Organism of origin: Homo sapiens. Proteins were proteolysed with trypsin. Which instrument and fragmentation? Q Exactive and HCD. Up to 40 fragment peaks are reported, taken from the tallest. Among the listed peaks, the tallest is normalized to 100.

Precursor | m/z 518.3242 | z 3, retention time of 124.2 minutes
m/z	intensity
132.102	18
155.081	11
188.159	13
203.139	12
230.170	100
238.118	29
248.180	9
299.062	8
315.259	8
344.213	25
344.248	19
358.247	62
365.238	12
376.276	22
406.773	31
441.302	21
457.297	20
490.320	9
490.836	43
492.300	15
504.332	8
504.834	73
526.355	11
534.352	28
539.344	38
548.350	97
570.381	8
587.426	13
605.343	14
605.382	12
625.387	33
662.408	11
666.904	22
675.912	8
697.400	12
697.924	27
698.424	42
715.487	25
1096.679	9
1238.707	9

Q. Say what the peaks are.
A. 132.102 y1, 155.081 internal PG, 203.139 y2, 230.170 tag ion, 358.247 b2²⁺, 406.773 b3²⁺, 504.834 b5²⁺, 539.344 b6-H2O²⁺, 548.350 b6²⁺, 587.426 b1, 625.387 b8²⁺, 666.904 b9-H2O²⁺, 675.912 b9²⁺, 715.487 b2

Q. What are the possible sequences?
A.
1. [TMT6plex]-K[TMT6plex]QPPVSPGTAL (confidence 90%)